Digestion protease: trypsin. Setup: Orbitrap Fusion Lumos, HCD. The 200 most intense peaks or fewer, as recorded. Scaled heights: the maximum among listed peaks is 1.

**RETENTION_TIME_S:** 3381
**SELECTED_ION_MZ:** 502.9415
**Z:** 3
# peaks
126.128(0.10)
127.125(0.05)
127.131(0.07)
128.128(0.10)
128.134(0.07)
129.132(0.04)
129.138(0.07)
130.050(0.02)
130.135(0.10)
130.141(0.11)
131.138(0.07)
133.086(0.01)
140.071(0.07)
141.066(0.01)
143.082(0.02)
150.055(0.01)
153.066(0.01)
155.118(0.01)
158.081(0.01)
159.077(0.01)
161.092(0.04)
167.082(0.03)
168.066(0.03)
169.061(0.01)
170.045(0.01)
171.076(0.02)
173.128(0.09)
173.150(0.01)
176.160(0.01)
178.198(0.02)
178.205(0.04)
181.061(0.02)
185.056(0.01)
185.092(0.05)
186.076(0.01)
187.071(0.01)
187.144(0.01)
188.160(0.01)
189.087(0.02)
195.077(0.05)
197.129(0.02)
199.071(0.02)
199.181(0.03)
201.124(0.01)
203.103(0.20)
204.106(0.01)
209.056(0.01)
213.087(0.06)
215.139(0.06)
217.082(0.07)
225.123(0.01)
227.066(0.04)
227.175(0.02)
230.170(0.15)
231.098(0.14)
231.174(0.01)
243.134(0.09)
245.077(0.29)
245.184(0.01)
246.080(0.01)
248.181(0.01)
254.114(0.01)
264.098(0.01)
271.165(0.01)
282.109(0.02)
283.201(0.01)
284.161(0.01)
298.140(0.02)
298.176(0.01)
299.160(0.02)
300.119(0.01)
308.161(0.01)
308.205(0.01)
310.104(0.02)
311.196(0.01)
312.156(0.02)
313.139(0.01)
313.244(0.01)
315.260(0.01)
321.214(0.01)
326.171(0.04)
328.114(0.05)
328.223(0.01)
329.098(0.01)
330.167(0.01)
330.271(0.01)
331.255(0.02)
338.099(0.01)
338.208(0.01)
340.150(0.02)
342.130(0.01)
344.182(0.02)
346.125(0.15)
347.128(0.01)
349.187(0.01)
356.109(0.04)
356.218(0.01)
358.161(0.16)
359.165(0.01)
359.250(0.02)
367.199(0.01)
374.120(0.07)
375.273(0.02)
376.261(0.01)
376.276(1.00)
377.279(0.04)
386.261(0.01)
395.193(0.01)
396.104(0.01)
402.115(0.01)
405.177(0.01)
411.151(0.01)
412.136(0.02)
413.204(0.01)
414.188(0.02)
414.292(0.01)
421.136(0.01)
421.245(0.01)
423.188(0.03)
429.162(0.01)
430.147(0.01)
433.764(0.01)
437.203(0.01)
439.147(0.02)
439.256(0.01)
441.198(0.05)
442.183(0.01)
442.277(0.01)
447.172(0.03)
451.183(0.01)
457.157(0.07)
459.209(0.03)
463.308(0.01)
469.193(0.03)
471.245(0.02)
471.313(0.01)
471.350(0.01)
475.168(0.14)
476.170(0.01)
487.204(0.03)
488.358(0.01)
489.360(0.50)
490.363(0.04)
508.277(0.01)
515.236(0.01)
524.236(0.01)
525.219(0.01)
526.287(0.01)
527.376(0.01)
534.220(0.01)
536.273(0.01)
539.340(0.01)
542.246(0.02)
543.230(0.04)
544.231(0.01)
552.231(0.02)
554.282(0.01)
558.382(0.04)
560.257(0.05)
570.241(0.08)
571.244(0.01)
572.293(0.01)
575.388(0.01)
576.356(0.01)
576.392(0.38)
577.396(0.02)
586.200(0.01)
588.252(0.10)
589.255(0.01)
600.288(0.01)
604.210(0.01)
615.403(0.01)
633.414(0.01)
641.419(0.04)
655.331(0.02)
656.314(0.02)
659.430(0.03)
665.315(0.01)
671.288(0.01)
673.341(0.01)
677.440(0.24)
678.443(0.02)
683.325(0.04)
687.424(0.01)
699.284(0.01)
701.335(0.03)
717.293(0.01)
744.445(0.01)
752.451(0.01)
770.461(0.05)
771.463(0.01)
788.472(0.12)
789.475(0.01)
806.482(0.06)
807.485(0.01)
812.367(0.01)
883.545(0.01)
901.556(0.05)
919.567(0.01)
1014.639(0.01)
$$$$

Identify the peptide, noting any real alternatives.
TEDELLETSLK[TMT6plex] (99%)

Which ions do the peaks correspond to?
376.276: y1, 489.360: y2, 576.392: y3, 245.077: ED internal, 677.440: y4, 203.103: a2, 358.161: DEL internal, 346.125: b3, 230.170: whole tag, 475.168: b4, 231.098: b2, 788.472: y5-H2O, 130.141: tag reporter, 126.128: tag reporter, 130.135: tag reporter, 588.252: b5, 128.128: tag reporter, 173.128: SL-CO internal, 243.134: EL internal, 570.241: b5-H2O, 128.134: tag reporter, 129.138: tag reporter, 131.138: tag reporter, 127.131: tag reporter, 374.120: EDE internal, 457.157: b4-H2O, 217.082: ED-CO internal, 806.482: y5, 215.139: EL-CO internal, 213.087: b2-H2O, 328.114: b3-H2O, 901.556: y6-H2O, 127.125: tag reporter, 560.257: a5, 377.279: y1 isotope, 326.171: LET-H2O internal, 356.109: EDE-H2O internal, 683.325: b6-H2O, 129.132: tag reporter, 490.363: y2 isotope, 558.382: y3-H2O, 161.092: TS-CO internal, 227.066: ED-H2O internal, 487.204: EDEL internal, 199.181: LL-CO internal, 447.172: a4, 659.430: y4-H2O, 701.335: b6, 577.396: y3 isotope, 171.076: TS-H2O internal, 678.443: y4 isotope, 471.245: DELL internal, 344.182: LET internal, 227.175: LL internal, 189.087: TS internal, 359.250: y1-NH3, 340.150: DEL-H2O internal, 245.184: y2^2, 789.475: y5-H2O isotope, 356.218: ELL internal, 919.567: y6, 225.123: EL-H2O internal, 201.124: SL internal, 673.341: a6, 476.170: b4 isotope, 589.255: b5 isotope, 571.244: b5-H2O isotope, 338.208: ELL-H2O internal, 471.350: y2-H2O, 246.080: ED internal isotope, 1014.639: y7-H2O, 807.485: y5 isotope, 204.106: a2 isotope, 359.165: DEL internal isotope, 347.128: b3 isotope, 812.367: b7-H2O, 231.174: whole tag isotope

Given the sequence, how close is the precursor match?
The computed m/z is 502.9415; the error is therefore -0.1 ppm.

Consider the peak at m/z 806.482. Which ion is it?
m/z 806.482 represents y5, namely the last 5 residues (ETSLK), charge 1+.